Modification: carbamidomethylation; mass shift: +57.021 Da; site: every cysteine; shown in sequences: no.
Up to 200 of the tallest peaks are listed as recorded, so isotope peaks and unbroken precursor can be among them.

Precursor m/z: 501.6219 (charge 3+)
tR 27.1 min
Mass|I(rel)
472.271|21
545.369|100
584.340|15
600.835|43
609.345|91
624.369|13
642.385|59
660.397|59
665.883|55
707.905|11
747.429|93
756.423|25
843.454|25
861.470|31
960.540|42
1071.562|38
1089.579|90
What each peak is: y5 = 545.369; y6 = 660.397; y7 = 747.429; y8 = 861.470; y9 = 960.540; y10 = 1089.579; y11++ = 609.345; y12++ = 665.883; b6 = 642.385; b7 = 756.423; b8 = 843.454; y10-H2O = 1071.562; y11-NH3++ = 600.835; y13-NH3++ = 707.905; b6-H2O = 624.369
Sequence: ATIKEVNSDSLVVK
Probability correct: 99%
Other contenders: none found
Modifications: none
Monoisotopic mass: 1501.8352 Da
Precursor mass error: +5.8 ppm
Intensity explained: 96%
Backbone bonds with an ion: 8 of 13
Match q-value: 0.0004
Order taken from the database: A1-T2, S10-K14

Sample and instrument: The sample is from Arabidopsis thaliana. Recorded for this sample: strain: Col-0; time: 2.5 weeks growth; medium: soil, 16 hour photoperiod. The protease used was trypsin. Spectra were acquired on Q Exactive.